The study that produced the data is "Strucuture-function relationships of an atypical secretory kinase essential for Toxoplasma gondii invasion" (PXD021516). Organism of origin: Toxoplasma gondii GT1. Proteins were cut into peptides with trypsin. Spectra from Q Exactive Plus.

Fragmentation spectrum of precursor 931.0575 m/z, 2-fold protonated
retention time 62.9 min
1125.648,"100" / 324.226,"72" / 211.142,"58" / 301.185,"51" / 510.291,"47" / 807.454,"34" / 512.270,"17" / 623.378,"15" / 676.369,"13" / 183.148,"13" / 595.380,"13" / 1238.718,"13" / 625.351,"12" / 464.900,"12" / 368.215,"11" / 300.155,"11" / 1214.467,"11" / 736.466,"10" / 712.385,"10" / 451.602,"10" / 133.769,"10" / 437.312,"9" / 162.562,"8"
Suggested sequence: ADLPLIIPVESVLSIPGK (confidence 0.90)
Mods: none
Elemental formula: C87H149N19O25
Error: +1.7 ppm
From protein: Elongation factor Tu (TGGT1_262380, A0A125YIN4)
Position in protein: 362-379
Taxon: Toxoplasma gondii
Neutral mass: 1860.100 Da
Order not fixed by the main ion series: A1-L3, P4-L5, P8-I15, P16-K18
Interpreted peaks: 183.148 LP-CO internal, 211.142 LP internal, 300.155 b3, 301.185 y3, 324.226 LPL internal, 437.312 LPLI internal, 510.291 b5, 512.270 PVESV internal, 595.380 a6, 623.378 b6, 625.351 PVESVL internal, 736.466 b7, 1125.648 y11, 1238.718 y12